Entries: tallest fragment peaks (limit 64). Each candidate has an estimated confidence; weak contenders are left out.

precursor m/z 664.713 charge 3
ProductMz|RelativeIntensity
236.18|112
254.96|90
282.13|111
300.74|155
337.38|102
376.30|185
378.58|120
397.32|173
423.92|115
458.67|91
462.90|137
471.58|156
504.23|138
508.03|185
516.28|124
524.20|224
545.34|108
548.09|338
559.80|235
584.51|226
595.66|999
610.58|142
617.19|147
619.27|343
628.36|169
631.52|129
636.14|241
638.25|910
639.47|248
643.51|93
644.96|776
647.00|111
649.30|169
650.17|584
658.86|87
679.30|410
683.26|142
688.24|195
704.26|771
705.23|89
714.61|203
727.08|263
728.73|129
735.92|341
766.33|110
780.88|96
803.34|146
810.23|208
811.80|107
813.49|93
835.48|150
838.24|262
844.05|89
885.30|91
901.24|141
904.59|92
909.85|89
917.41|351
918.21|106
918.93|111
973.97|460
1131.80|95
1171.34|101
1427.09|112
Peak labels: -
Proposed peptide: unassigned
Neutral mass: 1991.117 Da

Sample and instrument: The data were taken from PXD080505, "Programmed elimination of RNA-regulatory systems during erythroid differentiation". The study covers Homo sapiens and Mus musculus. Experimental condition: material: sorted blood reticulocytes; method: TMT multiplexed, SPS-MS3 with FAIMS; fraction: BPRP fraction 07. Enzymatic digestion was performed using trypsin. The method of fragmentation was CID. Fragment tolerance: 0.5 m/z.